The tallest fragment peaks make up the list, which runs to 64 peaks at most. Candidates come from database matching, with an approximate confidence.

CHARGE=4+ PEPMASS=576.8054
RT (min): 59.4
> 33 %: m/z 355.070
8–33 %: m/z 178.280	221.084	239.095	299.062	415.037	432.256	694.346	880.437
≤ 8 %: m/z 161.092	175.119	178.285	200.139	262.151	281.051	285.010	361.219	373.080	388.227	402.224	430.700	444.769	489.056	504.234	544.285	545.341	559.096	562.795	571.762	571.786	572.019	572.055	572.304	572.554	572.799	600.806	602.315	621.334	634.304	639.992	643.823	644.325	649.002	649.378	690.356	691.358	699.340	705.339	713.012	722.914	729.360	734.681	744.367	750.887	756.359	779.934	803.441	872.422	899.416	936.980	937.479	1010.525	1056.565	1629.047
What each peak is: 175.119: y1, 262.151: y2, 361.219: y3, 430.700: b7 2+, 432.256: y4, 504.234: b8 2+, 545.341: y5, 572.304: precursor-H2O 4+, 572.554: precursor-NH3 4+, 649.378: y12 2+, 722.914: y13 2+, 779.934: y14 2+, 880.437: b15 2+, 936.980: b16 2+, 937.479: b16 2+ M+1, 1056.565: y10
Best hit: KNEM(+15.99)INNFIKPGLEDLAVSR
Estimated confidence: probable
Calculated mass: 2303.1944 Da
Precursor mass error: -0.8 ppm
Explained intensity: 19%
Backbone bonds with an ion: 9 of 19
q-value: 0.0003
Protein's organism: Bacillus subtilis
Observed mass: 2303.192 Da

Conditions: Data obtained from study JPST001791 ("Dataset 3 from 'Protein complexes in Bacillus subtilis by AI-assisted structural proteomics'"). Species: Bacillus subtilis subsp. subtilis str. 168. Experimental condition: strain: 168; material: cells, soluble proteome; treatment: in-cell crosslinking with DSSO; extract: crosslinked peptides enriched by cation exchange and size exclusion chromatography. The peptides result from digestion with trypsin. Instrument: Orbitrap Fusion Lumos.